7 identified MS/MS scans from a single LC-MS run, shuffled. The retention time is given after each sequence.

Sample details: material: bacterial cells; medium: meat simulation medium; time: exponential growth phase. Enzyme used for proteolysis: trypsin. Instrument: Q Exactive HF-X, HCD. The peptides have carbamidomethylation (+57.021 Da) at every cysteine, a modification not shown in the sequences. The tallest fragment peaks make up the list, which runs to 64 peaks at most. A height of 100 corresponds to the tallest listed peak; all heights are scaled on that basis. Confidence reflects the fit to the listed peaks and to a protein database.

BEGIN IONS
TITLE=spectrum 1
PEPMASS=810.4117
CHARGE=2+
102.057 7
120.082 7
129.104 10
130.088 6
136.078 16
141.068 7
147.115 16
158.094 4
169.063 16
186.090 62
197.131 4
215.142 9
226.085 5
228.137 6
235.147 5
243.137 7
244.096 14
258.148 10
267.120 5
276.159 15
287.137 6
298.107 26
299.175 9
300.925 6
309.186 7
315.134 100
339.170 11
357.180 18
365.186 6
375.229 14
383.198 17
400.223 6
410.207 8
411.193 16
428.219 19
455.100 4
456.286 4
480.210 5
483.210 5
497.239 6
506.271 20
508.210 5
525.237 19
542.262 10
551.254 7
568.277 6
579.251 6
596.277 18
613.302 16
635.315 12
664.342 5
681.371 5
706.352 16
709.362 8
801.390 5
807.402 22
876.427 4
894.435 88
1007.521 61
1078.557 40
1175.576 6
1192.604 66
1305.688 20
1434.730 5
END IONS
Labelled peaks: 147.115 = y1 +K | 276.159 = y2 +E | 375.229 = y3 +V | 506.271 = y4 +M | 635.315 = y5 +E | 706.352 = y6 +A | 807.402 = y7 +T | 894.435 = y8 +S | 1007.521 = y9 +L | 1078.557 = y10 +A | 1192.604 = y11 +N | 1305.688 = y12 +L | 1434.730 = y13 +E | 186.090 = b2 +AN | 315.134 = b3 +E | 428.219 = b4 +L | 542.262 = b5 +N | 613.302 = b6 +A | 129.104 = y1-H2O | 130.088 = y1-NH3 | 258.148 = y2-H2O | 876.427 = y8-H2O | 1175.576 = y11-NH3 | 169.063 = b2-NH3 | 298.107 = b3-NH3 | 410.207 = b4-H2O | 411.193 = b4-NH3 | 525.237 = b5-NH3 | 596.277 = b6-NH3 | 709.362 = b7-NH3 | 158.094 = a2 | 287.137 = a3 | 400.223 = a4 | 215.142 = internal-EL-CO | 226.085 = internal-NE-H2O | 228.137 = internal-LN | 243.137 = internal-EL | 244.096 = internal-NE | 299.175 = internal-LNA | 339.170 = internal-NEL-H2O | 357.180 = internal-NEL | 102.057 = imm(E)
Match: ANELNALSTAEMVEK
Confidence: 99%
Retention time: 49.4 min

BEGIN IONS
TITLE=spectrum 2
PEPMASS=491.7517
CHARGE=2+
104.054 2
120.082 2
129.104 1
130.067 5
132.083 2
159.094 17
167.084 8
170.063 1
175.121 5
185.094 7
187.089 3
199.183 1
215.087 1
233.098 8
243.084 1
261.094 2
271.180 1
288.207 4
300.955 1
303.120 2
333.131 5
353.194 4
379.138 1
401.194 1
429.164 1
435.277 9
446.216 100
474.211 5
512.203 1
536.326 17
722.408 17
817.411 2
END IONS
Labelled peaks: 175.121 = y1 +R | 288.207 = y2 +L | 435.277 = y3 +F | 536.326 = y4 +T | 722.408 = y5 +W | 261.094 = b2 +EM | 271.180 = y2-NH3 | 353.194 = y5-NH3^2 | 243.084 = b2-H2O | 429.164 = b3-H2O | 233.098 = a2 | 104.054 = imm(M) | 120.082 = imm(F) | 159.094 = imm(W)
Match: EMWTFLR
Confidence: 99%
Retention time: 55.9 min

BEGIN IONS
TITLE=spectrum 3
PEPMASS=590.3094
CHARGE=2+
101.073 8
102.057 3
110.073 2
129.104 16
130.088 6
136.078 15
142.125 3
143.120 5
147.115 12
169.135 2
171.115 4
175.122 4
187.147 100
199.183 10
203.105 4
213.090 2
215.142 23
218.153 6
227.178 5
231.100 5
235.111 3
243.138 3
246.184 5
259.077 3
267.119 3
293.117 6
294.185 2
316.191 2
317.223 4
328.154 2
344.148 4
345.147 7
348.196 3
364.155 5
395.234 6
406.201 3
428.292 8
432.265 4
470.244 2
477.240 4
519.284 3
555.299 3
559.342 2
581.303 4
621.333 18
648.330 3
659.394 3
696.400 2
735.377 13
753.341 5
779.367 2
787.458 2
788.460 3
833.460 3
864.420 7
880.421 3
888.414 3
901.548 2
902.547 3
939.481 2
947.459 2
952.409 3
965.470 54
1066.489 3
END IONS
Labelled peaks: 147.115 = y1 +K | 294.185 = y2 +F | 395.234 = y3 +T | 621.333 = y5 +PE | 735.377 = y6 +N | 864.420 = y7 +E | 965.470 = y8 +T | 215.142 = b2 +TI | 316.191 = b3 +T | 129.104 = y1-H2O | 130.088 = y1-NH3 | 947.459 = y8-H2O | 187.147 = a2 | 581.303 = precursor-H2O^2 | 203.105 = internal-TE-CO | 213.090 = internal-TE-H2O | 231.100 = internal-TE | 328.154 = internal-PET | 345.147 = internal-TEN | 102.057 = imm(E)
Match: TITENPETFK
Confidence: 99%
Retention time: 36.6 min

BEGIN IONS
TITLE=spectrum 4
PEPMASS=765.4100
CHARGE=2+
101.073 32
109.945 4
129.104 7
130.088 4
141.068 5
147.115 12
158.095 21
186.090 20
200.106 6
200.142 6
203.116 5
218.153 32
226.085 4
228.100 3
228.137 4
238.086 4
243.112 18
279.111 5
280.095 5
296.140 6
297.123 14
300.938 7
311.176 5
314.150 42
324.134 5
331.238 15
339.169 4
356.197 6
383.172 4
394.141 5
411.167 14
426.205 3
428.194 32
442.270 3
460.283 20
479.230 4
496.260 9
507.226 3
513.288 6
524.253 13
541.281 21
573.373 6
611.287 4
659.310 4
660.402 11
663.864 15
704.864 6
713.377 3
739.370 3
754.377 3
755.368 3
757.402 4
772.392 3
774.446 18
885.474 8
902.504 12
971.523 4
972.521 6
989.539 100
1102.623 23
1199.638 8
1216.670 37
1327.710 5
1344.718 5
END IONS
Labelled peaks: 147.115 = y1 +K | 218.153 = y2 +A | 331.238 = y3 +I | 460.283 = y4 +E | 573.373 = y5 +I | 660.402 = y6 +S | 774.446 = y7 +N | 902.504 = y8 +Q | 989.539 = y9 +S | 1102.623 = y10 +I | 1216.670 = y11 +N | 1344.718 = y12 +Q | 186.090 = b2 +NA | 314.150 = b3 +Q | 428.194 = b4 +N | 541.281 = b5 +I | 129.104 = y1-H2O | 130.088 = y1-NH3 | 200.142 = y2-H2O | 442.270 = y4-H2O | 885.474 = y8-NH3 | 971.523 = y9-H2O | 972.521 = y9-NH3 | 1199.638 = y11-NH3 | 1327.710 = y12-NH3 | 663.864 = y12-H2O^2 | 296.140 = b3-H2O | 297.123 = b3-NH3 | 411.167 = b4-NH3 | 524.253 = b5-NH3 | 611.287 = b6-NH3 | 158.095 = a2 | 513.288 = a5 | 200.106 = internal-AQ | 228.137 = internal-NI | 243.112 = internal-QN | 356.197 = internal-QNI | 101.073 = imm(Q)
Match: NAQNISQNSIEIAK
Confidence: 99%
Retention time: 38.6 min

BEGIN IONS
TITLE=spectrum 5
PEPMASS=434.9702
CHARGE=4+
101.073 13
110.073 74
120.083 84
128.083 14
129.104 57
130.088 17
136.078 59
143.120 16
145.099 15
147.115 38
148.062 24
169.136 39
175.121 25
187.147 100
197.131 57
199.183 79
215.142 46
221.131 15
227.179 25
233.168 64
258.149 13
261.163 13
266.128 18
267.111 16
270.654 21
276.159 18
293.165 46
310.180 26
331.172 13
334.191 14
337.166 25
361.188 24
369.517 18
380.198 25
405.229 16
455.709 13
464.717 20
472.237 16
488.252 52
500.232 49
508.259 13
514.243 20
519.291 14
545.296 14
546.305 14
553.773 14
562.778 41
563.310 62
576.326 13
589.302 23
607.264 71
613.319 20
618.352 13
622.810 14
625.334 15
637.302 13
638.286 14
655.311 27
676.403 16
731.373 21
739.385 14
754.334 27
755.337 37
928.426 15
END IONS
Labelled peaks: 175.121 = y1 +R | 488.252 = y4 +PSE | 589.302 = y5 +T | 928.426 = y8 +DSH | 464.717 = y8^2 | 562.778 = y10^2 +PV | 266.128 = b3 +AGH | 337.166 = b4 +A | 500.232 = b5 +Y | 613.319 = b6 +I | 405.229 = b8^2 +PV | 455.709 = y8-H2O^2 | 553.773 = y10-H2O^2 | 101.073 = a2 | 472.237 = a5 | 637.302 = internal-PVDSHT | 110.073 = imm(H) | 136.078 = imm(Y)
Match: AGHAYIPVDSHTPSER
Confidence: 99%
Retention time: 31.3 min

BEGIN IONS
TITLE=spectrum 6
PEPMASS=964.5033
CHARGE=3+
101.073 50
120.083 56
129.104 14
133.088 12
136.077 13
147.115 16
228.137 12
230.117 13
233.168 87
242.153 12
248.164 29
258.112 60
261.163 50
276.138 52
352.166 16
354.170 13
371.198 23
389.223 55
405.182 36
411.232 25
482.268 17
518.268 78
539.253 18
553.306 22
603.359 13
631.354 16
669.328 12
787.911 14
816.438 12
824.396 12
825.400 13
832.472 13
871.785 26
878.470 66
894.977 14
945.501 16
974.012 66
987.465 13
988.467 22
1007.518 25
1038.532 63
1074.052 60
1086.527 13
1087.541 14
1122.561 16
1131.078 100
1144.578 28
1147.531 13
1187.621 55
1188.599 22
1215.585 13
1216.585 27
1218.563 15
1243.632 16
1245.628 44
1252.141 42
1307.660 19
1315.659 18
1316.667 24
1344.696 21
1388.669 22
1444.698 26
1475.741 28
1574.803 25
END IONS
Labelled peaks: 147.115 = y1 +K | 248.164 = y2 +T | 411.232 = y3 +Y | 482.268 = y4 +A | 553.306 = y5 +A | 878.470 = y8 +PEV | 1007.518 = y9 +E | 1144.578 = y10 +H | 1245.628 = y11 +T | 1344.696 = y12 +V | 1475.741 = y13 +M | 1574.803 = y14 +V | 787.911 = y14^2 | 894.977 = y16^2 +TI | 945.501 = y17^2 +T | 974.012 = y18^2 +G | 1038.532 = y19^2 +E | 1074.052 = y20^2 +A | 1131.078 = y21^2 +N | 1187.621 = y22^2 +L | 1252.141 = y23^2 +E | 261.163 = b2 +IF | 389.223 = b3 +Q | 518.268 = b4 +E | 631.354 = b5 +L | 816.438 = b7 +NA | 129.104 = y1-H2O | 1122.561 = y21-NH3^2 | 1243.632 = y23-NH3^2 | 1307.660 = y24-NH3^2 | 1086.527 = b10-NH3 | 233.168 = a2 | 603.359 = a5 | 228.137 = internal-LN | 230.117 = internal-QE-CO | 258.112 = internal-QE | 276.138 = internal-FQ | 371.198 = internal-QEL | 405.182 = internal-FQE | 101.073 = imm(Q) | 120.083 = imm(F) | 136.077 = imm(Y)
Match: IFQELNAEGTTIVMVTHEPEVAAYTK
Confidence: 99%
Likely co-fragmented peptide: LAGVSIGLAMNSVDYYQK, charge 2, m/z 965.01; its peaks: 242.153 = b3 | 1147.531 = y9 | 1218.563 = y10 | 1388.669 = y12
Retention time: 56.1 min

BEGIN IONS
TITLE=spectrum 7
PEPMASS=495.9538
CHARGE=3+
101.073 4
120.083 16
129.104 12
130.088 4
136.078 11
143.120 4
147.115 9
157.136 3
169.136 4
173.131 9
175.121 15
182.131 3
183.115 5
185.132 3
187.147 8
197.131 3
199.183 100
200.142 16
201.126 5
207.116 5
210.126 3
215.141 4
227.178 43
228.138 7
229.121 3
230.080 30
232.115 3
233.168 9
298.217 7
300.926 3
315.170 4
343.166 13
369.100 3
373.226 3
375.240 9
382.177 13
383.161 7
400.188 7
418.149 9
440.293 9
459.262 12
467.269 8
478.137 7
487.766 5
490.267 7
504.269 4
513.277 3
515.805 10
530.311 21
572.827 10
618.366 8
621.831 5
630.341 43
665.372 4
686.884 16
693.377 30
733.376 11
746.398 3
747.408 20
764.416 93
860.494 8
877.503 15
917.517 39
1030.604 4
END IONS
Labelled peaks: 175.121 = y1 +R | 375.240 = y3 +TV | 490.267 = y4 +D | 618.366 = y5 +K | 747.408 = y6 +E | 860.494 = y7 +I | 917.517 = y8 +G | 459.262 = y8^2 | 1030.604 = y9 +I | 515.805 = y9^2 | 572.827 = y10^2 +N | 630.341 = y11^2 +D | 686.884 = y12^2 +I | 227.178 = b2 +II | 621.831 = y11-NH3^2 | 199.183 = a2 | 173.131 = internal-TV-CO | 183.115 = internal-TV-H2O | 200.142 = internal-NI-CO | 201.126 = internal-TV | 228.138 = internal-NI | 229.121 = internal-ID | 230.080 = internal-DN | 343.166 = internal-IDN | 400.188 = internal-DNIG
Match: IIDNIGIEKDTVR
Confidence: 99%
Likely co-fragmented peptide: ILAYGNAIR, charge 2, m/z 495.80; its peaks: 298.217 = b3 | 530.311 = y5 | 693.377 = y6 | 764.416 = y7 | 877.503 = y8
Retention time: 40.8 min